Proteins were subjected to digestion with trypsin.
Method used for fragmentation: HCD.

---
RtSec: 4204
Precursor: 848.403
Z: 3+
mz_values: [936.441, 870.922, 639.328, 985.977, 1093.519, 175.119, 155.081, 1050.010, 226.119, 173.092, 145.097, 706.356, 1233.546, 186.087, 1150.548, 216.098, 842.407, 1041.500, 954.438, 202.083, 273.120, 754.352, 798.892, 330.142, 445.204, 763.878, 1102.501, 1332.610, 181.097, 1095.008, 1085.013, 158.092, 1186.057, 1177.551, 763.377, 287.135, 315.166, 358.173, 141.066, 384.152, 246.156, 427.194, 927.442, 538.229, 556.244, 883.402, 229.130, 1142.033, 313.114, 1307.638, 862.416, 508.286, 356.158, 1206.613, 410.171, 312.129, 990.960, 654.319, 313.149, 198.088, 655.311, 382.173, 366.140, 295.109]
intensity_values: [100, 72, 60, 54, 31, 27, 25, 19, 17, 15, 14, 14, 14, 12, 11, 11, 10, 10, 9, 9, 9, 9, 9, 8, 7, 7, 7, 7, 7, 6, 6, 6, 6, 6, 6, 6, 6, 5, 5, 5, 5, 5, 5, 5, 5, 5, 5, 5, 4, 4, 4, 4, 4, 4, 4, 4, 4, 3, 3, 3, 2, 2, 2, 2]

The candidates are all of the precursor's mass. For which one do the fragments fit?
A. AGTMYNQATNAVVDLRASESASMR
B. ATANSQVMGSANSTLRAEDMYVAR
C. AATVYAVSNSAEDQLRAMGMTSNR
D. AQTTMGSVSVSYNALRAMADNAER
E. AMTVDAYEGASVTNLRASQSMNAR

Answer: B
The matched b and y ions number 1 for A, 21 for B, 2 for C, 2 for D and 2 for E.

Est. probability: 99%
What each peak is:
175.12  y1
246.16  y2
508.29  y4
639.33  y5
754.35  y6
883.40  y7
954.44  y8
706.36  y12^2+
763.38  y13^2+
798.89  y14^2+
842.41  y15^2+
870.92  y16^2+
936.44  y17^2+
985.98  y18^2+
1050.01  y19^2+
1093.52  y20^2+
1150.55  y21^2+
1186.06  y22^2+
173.09  b2
358.17  b4
445.20  b5
158.09  y1-17
229.13  y2-17
1307.64  y11-17
862.42  y16-17^2+
927.44  y17-18^2+
1041.50  y19-17^2+
1085.01  y20-17^2+
1142.03  y21-17^2+
1177.55  y22-17^2+
155.08  b2-18
226.12  b3-18
427.19  b5-18
556.24  b6-17
654.32  b7-18
655.31  b7-17
145.10  a2
186.09  internal-AN
198.09  internal-SQ-18
202.08  internal-NS
216.10  internal-SQ
273.12  internal-ANS
287.14  internal-TAN
295.11  internal-MY
312.13  internal-NSQ-18
315.17  internal-SQV
330.14  internal-NSQ
763.88  y13^2+ isotope